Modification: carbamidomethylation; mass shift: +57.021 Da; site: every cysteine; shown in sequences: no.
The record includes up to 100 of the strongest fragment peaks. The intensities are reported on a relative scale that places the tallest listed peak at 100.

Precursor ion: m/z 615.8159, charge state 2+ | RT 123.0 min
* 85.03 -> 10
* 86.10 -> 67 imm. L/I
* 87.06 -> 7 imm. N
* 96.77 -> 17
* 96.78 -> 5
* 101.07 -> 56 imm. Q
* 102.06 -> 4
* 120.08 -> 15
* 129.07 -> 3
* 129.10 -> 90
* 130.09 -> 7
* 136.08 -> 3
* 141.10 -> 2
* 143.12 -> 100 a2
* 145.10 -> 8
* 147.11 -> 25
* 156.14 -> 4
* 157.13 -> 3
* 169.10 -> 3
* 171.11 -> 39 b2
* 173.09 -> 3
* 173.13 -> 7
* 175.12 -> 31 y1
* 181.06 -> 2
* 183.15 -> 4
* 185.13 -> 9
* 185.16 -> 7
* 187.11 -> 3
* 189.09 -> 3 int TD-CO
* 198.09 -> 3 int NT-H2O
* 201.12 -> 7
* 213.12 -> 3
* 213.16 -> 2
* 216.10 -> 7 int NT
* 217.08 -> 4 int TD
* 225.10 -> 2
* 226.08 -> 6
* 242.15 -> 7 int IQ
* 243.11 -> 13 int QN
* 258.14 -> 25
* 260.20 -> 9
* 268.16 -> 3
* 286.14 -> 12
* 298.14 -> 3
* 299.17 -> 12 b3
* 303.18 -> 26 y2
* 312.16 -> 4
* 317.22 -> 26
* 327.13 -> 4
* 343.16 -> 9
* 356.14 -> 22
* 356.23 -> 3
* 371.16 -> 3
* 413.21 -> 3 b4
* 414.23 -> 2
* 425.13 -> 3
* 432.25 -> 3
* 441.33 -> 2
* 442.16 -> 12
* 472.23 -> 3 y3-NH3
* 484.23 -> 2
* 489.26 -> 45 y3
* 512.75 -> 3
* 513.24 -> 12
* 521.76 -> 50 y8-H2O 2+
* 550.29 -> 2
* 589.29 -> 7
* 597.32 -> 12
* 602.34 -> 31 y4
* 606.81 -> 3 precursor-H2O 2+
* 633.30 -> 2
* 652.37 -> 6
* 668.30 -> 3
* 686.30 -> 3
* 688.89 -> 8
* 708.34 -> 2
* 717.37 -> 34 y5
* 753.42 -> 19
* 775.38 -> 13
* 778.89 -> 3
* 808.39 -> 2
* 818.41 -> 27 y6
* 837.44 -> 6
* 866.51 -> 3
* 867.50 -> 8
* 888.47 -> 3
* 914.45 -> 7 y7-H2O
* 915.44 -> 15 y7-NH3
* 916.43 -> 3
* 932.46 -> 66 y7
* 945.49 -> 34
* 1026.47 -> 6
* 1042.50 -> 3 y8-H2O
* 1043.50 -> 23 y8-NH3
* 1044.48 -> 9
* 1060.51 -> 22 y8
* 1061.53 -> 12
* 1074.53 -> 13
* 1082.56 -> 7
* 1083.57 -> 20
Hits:
1) GIQNTDLWQR (prob. 0.99)
Modifications: none
Theoretical neutral mass: 1229.6153 Da
Precursor mass error: +1.6 ppm
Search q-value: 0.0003
Neutral mass: 1229.617 Da

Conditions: Sample details: organism: Synechococcus; treatment: cyanophage infection. Proteins were proteolysed with trypsin. Setup: Q Exactive, HCD.